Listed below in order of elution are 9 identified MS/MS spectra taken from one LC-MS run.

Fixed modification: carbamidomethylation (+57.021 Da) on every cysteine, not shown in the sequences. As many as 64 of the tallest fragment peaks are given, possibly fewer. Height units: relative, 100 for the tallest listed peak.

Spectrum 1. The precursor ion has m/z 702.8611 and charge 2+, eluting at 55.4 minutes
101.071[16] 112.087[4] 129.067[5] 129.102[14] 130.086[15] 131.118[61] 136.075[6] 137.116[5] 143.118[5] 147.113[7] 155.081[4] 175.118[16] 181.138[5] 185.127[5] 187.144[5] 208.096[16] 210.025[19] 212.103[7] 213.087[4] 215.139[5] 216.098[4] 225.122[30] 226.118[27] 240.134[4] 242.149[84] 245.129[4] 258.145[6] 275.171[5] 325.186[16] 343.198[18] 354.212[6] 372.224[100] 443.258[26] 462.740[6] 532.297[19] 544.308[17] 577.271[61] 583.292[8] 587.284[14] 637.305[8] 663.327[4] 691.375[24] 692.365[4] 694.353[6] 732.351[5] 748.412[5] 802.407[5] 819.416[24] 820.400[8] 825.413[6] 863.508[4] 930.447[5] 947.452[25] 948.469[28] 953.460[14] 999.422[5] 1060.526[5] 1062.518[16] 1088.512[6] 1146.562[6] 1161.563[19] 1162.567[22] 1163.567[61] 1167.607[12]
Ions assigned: 147.11 -> y1+ | 275.17 -> y2+ | 372.22 -> y3+ | 443.26 -> y4+ | 544.31 -> y5+ | 691.38 -> y6+ | 948.47 -> y8+ | 1062.52 -> y9+ | 1163.57 -> y10+ | 242.15 -> b2+ | 343.20 -> b3+ | 129.10 -> y1-H2O+ | 130.09 -> y1-NH3+ | 258.15 -> y2-NH3+ | 354.21 -> y3-H2O+ | 802.41 -> y7-NH3+ | 637.31 -> y11-H2O++ | 225.12 -> b2-NH3+ | 325.19 -> b3-H2O+ | 216.10 -> internal-TN | 226.12 -> internal-PQ | 101.07 -> imm. Q
What it could be:
1. LQTNEQFTAPQK (confidence 99%)

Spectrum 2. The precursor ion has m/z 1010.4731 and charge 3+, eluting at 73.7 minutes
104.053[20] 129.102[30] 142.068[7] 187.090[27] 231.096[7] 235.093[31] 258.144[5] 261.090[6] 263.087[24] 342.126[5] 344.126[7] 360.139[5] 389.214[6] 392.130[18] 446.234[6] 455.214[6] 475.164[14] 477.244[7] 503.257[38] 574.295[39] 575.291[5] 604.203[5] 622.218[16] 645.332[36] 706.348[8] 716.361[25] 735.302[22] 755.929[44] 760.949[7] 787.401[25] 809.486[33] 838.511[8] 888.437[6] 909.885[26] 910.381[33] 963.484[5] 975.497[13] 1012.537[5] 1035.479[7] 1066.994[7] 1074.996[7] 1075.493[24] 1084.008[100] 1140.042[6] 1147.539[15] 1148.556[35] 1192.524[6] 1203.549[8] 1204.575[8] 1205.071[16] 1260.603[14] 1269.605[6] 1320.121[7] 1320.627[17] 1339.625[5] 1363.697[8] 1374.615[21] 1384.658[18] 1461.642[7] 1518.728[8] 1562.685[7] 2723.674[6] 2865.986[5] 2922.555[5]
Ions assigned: 389.21 -> y3+ | 446.23 -> y4+ | 503.26 -> y5+ | 574.30 -> y6+ | 645.33 -> y7+ | 716.36 -> y8+ | 787.40 -> y9+ | 888.44 -> y10+ | 975.50 -> y11+ | 1203.55 -> y14+ | 1260.60 -> y15+ | 1374.62 -> y17+ | 1461.64 -> y18+ | 1562.69 -> y19+ | 1035.48 -> y24++ | 1084.01 -> y25++ | 263.09 -> b2+ | 392.13 -> b3+ | 622.22 -> b5+ | 735.30 -> b6+ | 1339.63 -> b12+ | 129.10 -> y1-H2O+ | 258.14 -> y2-NH3+ | 1075.00 -> y25-H2O++ | 1075.49 -> y25-NH3++ | 475.16 -> b4-H2O+ | 604.20 -> b5-H2O+ | 235.09 -> a2+ | 231.10 -> internal-ET | 261.09 -> internal-ME | 342.13 -> internal-ETE-H2O | 360.14 -> internal-ETE | 477.24 -> internal-PPGPQ | 104.05 -> imm. M
What it could be:
1. MMETELKPPGPQQTSGGGGGNSTAAAAGGNQK (confidence 99%)

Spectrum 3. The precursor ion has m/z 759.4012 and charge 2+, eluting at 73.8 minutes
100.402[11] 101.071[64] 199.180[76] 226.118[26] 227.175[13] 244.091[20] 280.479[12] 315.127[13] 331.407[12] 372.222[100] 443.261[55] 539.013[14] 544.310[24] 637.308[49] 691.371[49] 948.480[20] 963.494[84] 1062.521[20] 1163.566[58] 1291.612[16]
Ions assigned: 372.22 -> y3+ | 443.26 -> y4+ | 544.31 -> y5+ | 691.37 -> y6+ | 948.48 -> y8+ | 1062.52 -> y9+ | 1163.57 -> y10+ | 1291.61 -> y11+ | 227.18 -> b2+ | 637.31 -> y11-H2O++ | 199.18 -> a2+ | 226.12 -> internal-PQ | 244.09 -> internal-NE | 101.07 -> imm. Q
What it could be:
1. LLQTNEQFTAPQK (confidence 99%)

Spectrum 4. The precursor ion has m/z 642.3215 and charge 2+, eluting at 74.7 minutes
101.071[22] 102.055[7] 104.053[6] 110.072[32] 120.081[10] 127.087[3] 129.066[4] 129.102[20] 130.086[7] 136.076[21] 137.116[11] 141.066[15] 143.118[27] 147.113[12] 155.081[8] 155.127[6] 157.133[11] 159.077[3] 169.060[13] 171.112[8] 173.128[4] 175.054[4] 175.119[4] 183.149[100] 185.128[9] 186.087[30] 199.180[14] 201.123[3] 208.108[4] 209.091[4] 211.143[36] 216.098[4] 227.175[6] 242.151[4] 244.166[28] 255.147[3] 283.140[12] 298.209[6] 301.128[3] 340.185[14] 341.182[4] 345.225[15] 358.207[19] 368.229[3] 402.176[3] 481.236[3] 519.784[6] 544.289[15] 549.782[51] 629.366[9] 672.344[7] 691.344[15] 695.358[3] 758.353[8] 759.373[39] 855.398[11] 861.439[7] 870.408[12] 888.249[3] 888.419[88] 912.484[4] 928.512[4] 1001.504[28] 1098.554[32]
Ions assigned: 147.11 -> y1+ | 244.17 -> y2+ | 358.21 -> y3+ | 544.29 -> y4+ | 672.34 -> y5+ | 759.37 -> y6+ | 888.42 -> y7+ | 1001.50 -> y8+ | 1098.55 -> y9+ | 549.78 -> y9++ | 186.09 -> b2+ | 283.14 -> b3+ | 129.10 -> y1-H2O+ | 130.09 -> y1-NH3+ | 341.18 -> y3-NH3+ | 870.41 -> y7-H2O+ | 169.06 -> b2-NH3+ | 255.15 -> a3+ | 183.15 -> internal-PI-CO | 211.14 -> internal-PI | 216.10 -> internal-SQ | 301.13 -> internal-WN | 340.19 -> internal-PIE | 402.18 -> internal-SQW | 101.07 -> imm. Q | 102.06 -> imm. E
What it could be:
1. ANPIESQWNPK (confidence 99%)

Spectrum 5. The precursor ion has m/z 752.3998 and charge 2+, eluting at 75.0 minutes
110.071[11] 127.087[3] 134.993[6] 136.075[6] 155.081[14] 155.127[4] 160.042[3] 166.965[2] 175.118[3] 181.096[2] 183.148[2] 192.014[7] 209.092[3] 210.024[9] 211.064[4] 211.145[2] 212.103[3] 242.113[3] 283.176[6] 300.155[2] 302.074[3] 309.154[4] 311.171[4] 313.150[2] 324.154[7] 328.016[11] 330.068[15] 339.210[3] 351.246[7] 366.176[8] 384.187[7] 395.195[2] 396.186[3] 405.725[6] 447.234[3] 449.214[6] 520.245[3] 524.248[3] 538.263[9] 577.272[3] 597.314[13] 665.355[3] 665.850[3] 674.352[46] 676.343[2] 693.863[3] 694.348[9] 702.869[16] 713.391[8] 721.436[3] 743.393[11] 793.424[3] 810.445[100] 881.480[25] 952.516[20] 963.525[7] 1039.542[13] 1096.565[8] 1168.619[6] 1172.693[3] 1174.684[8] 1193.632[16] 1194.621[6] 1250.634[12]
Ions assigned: 175.12 -> y1+ | 713.39 -> y7+ | 810.45 -> y8+ | 405.73 -> y8++ | 881.48 -> y9+ | 952.52 -> y10+ | 1039.54 -> y11+ | 1096.57 -> y12+ | 1193.63 -> y13+ | 597.31 -> y13++ | 1250.63 -> y14+ | 674.35 -> y15++ | 702.87 -> y16++ | 311.17 -> b4+ | 694.35 -> b9+ | 793.42 -> y8-NH3+ | 693.86 -> y16-H2O++ | 447.23 -> b6-H2O+ | 676.34 -> b9-H2O+ | 283.18 -> a4+ | 743.39 -> p-H2O++ | 127.09 -> internal-GP-CO | 155.08 -> internal-GP | 212.10 -> internal-GPG | 242.11 -> internal-PGS | 300.16 -> internal-GLE | 309.15 -> internal-GPGP | 313.15 -> internal-PGSA | 384.19 -> internal-PGSAA | 396.19 -> internal-PGPGS
What it could be:
1. VGPGPGSAAPPGLEAAR (confidence 99%)

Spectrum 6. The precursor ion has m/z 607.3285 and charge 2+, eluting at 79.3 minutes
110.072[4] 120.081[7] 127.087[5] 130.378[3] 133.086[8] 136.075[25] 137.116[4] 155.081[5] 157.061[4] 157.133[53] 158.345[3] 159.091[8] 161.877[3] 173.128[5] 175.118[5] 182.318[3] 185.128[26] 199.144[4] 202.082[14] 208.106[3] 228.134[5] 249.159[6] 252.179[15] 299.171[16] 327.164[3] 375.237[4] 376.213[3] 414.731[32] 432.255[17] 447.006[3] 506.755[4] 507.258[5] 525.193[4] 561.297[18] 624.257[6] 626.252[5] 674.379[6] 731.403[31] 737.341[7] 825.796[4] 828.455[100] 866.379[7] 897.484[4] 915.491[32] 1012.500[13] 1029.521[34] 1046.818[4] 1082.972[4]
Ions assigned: 175.12 -> y1+ | 375.24 -> y3+ | 432.26 -> y4+ | 561.30 -> y5+ | 674.38 -> y6+ | 731.40 -> y7+ | 828.46 -> y8+ | 414.73 -> y8++ | 915.49 -> y9+ | 1029.52 -> y10+ | 185.13 -> b2+ | 299.17 -> b3+ | 897.48 -> y9-H2O+ | 1012.50 -> y10-NH3+ | 506.76 -> y10-NH3++ | 157.13 -> a2+ | 127.09 -> internal-PG-CO | 155.08 -> internal-PG | 202.08 -> internal-NS | 228.13 -> internal-LN | 507.26 -> y10-NH3++ isotope
What it could be:
1. ALNSPGIEGLSR (confidence 99%)

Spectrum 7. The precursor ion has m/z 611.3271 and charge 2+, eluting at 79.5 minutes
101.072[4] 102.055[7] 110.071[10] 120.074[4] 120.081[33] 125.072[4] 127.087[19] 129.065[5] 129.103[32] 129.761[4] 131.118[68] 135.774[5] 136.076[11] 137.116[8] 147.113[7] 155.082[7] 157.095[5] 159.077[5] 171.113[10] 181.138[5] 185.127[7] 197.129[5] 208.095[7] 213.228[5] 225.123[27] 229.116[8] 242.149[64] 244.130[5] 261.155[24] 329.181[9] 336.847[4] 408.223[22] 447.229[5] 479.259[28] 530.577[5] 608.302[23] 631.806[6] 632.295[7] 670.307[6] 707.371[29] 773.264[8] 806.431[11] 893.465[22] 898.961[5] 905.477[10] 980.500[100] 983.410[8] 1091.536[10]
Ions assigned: 147.11 -> y1+ | 261.16 -> y2+ | 408.22 -> y3+ | 479.26 -> y4+ | 608.30 -> y5+ | 707.37 -> y6+ | 806.43 -> y7+ | 893.47 -> y8+ | 980.50 -> y9+ | 242.15 -> b2+ | 329.18 -> b3+ | 129.10 -> y1-H2O+ | 244.13 -> y2-NH3+ | 1091.54 -> y10-NH3+ | 225.12 -> b2-NH3+ | 229.12 -> internal-VE | 101.07 -> imm. Q | 102.06 -> imm. E | 120.08 -> imm. F
What it could be:
1. LQSSVVEAFNK (confidence 99%)

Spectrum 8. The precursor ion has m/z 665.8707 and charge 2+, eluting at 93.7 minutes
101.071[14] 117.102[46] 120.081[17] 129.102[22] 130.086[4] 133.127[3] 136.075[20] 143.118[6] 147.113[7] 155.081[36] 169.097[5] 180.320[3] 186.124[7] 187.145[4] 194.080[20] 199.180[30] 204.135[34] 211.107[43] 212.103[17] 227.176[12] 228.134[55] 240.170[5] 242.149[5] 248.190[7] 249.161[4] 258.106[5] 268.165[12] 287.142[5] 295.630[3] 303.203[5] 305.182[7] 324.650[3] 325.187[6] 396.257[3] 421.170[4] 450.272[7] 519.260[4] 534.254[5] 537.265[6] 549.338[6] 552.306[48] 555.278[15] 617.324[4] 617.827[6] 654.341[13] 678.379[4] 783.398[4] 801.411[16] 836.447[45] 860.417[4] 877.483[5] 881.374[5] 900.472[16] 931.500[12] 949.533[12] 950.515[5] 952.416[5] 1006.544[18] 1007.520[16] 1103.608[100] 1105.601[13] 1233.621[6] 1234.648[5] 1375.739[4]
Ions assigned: 147.11 -> y1+ | 204.14 -> y2+ | 303.20 -> y3+ | 450.27 -> y4+ | 549.34 -> y5+ | 678.38 -> y6+ | 836.45 -> y8+ | 949.53 -> y9+ | 1006.54 -> y10+ | 1103.61 -> y11+ | 228.13 -> b2+ | 325.19 -> b3+ | 552.31 -> b6+ | 129.10 -> y1-H2O+ | 130.09 -> y1-NH3+ | 186.12 -> y2-H2O+ | 211.11 -> b2-NH3+ | 155.08 -> internal-PG | 268.17 -> internal-PGI | 555.28 -> internal-PGIGTE | 101.07 -> imm. Q | 120.08 -> imm. F
What it could be:
1. VQPGIGTEVFVGK (confidence 99%)

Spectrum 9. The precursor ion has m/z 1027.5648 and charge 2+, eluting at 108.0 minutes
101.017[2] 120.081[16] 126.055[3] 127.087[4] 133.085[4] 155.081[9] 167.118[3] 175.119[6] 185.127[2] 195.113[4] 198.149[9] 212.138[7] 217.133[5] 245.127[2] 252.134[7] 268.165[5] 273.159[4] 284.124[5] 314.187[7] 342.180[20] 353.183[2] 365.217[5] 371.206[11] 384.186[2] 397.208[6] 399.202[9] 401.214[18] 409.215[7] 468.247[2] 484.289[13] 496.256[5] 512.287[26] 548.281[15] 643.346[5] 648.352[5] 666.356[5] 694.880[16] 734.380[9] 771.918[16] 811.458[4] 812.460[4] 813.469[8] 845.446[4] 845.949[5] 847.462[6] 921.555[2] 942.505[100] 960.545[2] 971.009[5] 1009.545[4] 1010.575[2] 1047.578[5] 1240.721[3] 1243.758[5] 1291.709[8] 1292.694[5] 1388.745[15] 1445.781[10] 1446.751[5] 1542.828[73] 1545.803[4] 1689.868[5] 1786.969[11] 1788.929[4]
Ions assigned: 175.12 -> y1+ | 401.21 -> y3+ | 548.28 -> y4+ | 734.38 -> y6+ | 847.46 -> y7+ | 960.55 -> y8+ | 1047.58 -> y9+ | 1291.71 -> y11+ | 1388.75 -> y12+ | 694.88 -> y12++ | 1445.78 -> y13+ | 1542.83 -> y14+ | 771.92 -> y14++ | 1689.87 -> y15+ | 845.45 -> y15++ | 1786.97 -> y16+ | 942.51 -> y17++ | 971.01 -> y18++ | 268.17 -> b3+ | 365.22 -> b4+ | 512.29 -> b5+ | 666.36 -> b7+ | 384.19 -> y3-NH3+ | 648.35 -> b7-H2O+ | 484.29 -> a5+ | 127.09 -> internal-GP-CO | 155.08 -> internal-GP | 167.12 -> internal-PP-CO | 195.11 -> internal-PP | 217.13 -> internal-PF-CO | 245.13 -> internal-PF | 252.13 -> internal-GPP | 342.18 -> internal-PPF | 399.20 -> internal-GPPF | 496.26 -> internal-PPFPG | 120.08 -> imm. F | 845.95 -> y15++ isotope
What it could be:
1. LGPPFPGPPFSILSVFPER (confidence 90%)

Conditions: Derived from Homo sapiens. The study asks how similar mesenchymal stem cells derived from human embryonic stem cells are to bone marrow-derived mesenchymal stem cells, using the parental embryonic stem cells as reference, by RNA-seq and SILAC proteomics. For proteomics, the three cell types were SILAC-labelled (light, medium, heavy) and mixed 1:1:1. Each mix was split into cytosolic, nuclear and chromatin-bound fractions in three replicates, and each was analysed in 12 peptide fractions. Sample conditions: material: cultured cells; method: SILAC triplex (light, medium, heavy), Q Exactive HCD DDA; mixed cell types: embryonic stem cells, embryonic stem cell-derived MSC, bone marrow-derived MSC; extract: chromatin-bound protein fraction; fraction: 6. The experiment used HCD for fragmentation.